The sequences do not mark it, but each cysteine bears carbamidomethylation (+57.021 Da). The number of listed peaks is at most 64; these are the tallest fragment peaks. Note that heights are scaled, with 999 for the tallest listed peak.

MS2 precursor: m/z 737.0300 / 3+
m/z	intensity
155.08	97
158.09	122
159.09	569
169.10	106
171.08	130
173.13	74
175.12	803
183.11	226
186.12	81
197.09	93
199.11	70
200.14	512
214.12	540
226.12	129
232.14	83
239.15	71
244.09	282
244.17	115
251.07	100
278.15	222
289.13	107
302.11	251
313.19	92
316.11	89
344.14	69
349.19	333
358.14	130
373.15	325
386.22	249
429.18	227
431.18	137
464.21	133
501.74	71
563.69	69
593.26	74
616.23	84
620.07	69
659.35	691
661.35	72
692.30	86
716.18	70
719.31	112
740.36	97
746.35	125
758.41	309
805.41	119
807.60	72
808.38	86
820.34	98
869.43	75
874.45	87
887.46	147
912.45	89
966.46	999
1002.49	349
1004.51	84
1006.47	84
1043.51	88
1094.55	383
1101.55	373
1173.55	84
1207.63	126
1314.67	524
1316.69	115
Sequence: AKWDAWNELKGTSKEDAMK picked at isotope +1
Confidence: likely
Could also be: AKWDAWN(deam)ELKGTSKEDAMK, long shot
Protein match: Acyl-CoA-binding protein (DBI, P07108)
Residues: 54-72
Protein's organism: Homo sapiens
Neutral mass: 2208.068 Da (M+1 peak)
Peaks accounted for for the leading candidate:
159.09	Imm-W
183.11	b2-NH3
200.14	b2
278.15	y2
316.11	int. EDA
349.19	y3
373.15	int. WDA
386.22	b3
464.21	y4
593.26	y5
740.36	b6-H2O
808.38	y7
966.46	y9
1094.55	y10
1207.63	y11

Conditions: Sample: Homo sapiens. The sample: material: colon mucosa biopsy (sigmoid); clinical group: ulcerative colitis (non-inflamed tissue); method: nanoLC C18, Q Exactive Plus, positive DDA, label-free. The peptides result from digestion with trypsin. Fragmentation used: HCD.